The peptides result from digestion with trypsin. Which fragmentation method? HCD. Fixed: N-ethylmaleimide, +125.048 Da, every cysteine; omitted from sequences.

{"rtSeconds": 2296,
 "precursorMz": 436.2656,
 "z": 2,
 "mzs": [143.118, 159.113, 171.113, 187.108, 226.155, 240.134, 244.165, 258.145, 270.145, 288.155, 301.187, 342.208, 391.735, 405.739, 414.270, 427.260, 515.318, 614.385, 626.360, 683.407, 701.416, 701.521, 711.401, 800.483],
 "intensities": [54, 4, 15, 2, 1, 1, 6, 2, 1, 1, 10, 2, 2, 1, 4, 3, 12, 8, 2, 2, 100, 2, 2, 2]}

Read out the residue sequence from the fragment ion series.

The precursor ion at m/z 436.2656 carries charge 2+, so its neutral mass is 870.517 Da.

Beginning at water plus a proton (19.018), read the y ions from the C-terminus:
y2 244.165: +225.147 = possibly K + P
y3 301.187: +57.022 = G
y4 414.270: +113.083 = L/I
y5 515.318: +101.048 = T
y6 614.385: +99.067 = V
y7 701.416: +87.031 = S
y8 800.483: +99.067 = V
What remains between the final y ion and the whole peptide (MH+)? 71.04 = A

Reading the b ions from the N-terminus, with a proton (1.007) as the start:
b2 171.113: +170.106 = possibly A + V, or G + L/I
b3 258.145: +87.032 = S

What the steps support is AVSVTLG{225.147}; they leave the rest open. L stands for leucine or isoleucine, which have the same mass.

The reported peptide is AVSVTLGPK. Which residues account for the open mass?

- PK: calculated 225.148, observed 225.147
Its calculated mass is 870.517 Da, and the precursor gives 870.517.

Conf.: 0.99
Peak labels: y2 +PK at 244.165; y3 +G at 301.187; y4 +L at 414.270; y5 +T at 515.318; y6 +V at 614.385; y7 +S at 701.416; y8 +V at 800.483; b2 +AV at 171.113; b3 +S at 258.145; y2-H2O at 226.155; y7-H2O at 683.407; y7-H2O^2+ at 342.208; b3-H2O at 240.134; a2 at 143.118; parent-H2O^2+ at 427.260; int VS-CO at 159.113; int VS at 187.108; int SVT-H2O at 270.145; int SVT at 288.155